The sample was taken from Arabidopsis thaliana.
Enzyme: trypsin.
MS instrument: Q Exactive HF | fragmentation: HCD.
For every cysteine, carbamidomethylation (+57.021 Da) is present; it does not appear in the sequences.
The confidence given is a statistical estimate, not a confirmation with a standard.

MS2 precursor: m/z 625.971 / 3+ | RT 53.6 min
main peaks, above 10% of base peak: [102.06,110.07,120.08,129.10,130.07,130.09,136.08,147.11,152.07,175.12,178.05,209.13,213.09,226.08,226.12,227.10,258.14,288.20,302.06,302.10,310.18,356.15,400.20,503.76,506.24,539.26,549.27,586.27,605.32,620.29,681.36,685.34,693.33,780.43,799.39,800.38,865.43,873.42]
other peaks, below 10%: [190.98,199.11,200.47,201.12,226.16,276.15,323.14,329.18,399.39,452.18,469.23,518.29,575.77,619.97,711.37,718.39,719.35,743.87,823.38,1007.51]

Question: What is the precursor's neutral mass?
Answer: Evaluating 3 × (m/z − 1.00728) gives 1874.891 Da.

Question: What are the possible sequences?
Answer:
1) HRYEVNPDM[Oxidation]ISEIEK [0.99]

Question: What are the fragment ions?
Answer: y1-H2O 129.10, y1 147.11, Imm-Y 136.08, b6++ 400.20, y9++ 539.26, b6 799.39, y1-NH3 130.09, y5 605.32, Imm-H 110.07, b8++ 506.24, b4 586.27, Imm-E 102.06, prec-NH3+++ 620.29, y2-H2O 258.14, y7 865.43, b5 685.34, prec-H2O+++ 619.97, y2 276.15, y6 718.39

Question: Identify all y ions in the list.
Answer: y1, y2, y5, y6, y7 and y9.